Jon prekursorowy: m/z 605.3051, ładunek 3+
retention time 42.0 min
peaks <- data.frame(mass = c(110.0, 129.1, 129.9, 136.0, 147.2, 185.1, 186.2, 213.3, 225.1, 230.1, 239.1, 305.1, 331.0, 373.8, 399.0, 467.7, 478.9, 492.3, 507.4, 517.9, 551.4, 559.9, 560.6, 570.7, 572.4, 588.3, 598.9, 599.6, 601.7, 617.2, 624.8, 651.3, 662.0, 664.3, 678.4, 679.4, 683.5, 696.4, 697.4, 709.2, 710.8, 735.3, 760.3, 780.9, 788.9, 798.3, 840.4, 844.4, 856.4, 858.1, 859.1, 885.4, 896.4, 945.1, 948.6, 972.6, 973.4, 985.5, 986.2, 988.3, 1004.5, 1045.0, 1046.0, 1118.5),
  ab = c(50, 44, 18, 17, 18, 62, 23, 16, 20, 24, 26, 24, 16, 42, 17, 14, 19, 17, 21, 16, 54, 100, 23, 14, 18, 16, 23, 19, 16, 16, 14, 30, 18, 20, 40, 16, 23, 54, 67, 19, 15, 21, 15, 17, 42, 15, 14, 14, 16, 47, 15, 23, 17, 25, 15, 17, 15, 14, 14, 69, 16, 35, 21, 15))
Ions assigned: {"559.9": "y9^2", "696.4": "b6", "110.0": "H immonium", "129.1": "y1-H2O", "373.8": "y9^3", "788.9": "y13^2", "239.1": "b2", "305.1": "y3", "478.9": "b8^2", "599.6": "prec-H2O^3", "147.2": "y1", "136.0": "Y immonium", "588.3": "y5", "617.2": "y10^2", "1118.5": "y9"}
Best hit: HTQTLDPYNRPWASK, 99%
Mods: none
Chemical formula: C81H120N24O24
Mass error: +1.5 ppm
Explained intensity: 31%
Cleavages seen: 7 of 14
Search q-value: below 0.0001
Order not fixed by the main ion series: H1-T2, Q3-L5, P7-Y8, N9-R10, P11-W12, A13-S14

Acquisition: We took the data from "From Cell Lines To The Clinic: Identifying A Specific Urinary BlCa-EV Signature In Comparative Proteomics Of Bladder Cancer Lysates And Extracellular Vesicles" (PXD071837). Species of origin: Homo sapiens. enzyme=trypsin. Which instrument and fragmentation? Orbitrap Eclipse and HCD. Fragment tolerance: 0.5 m/z.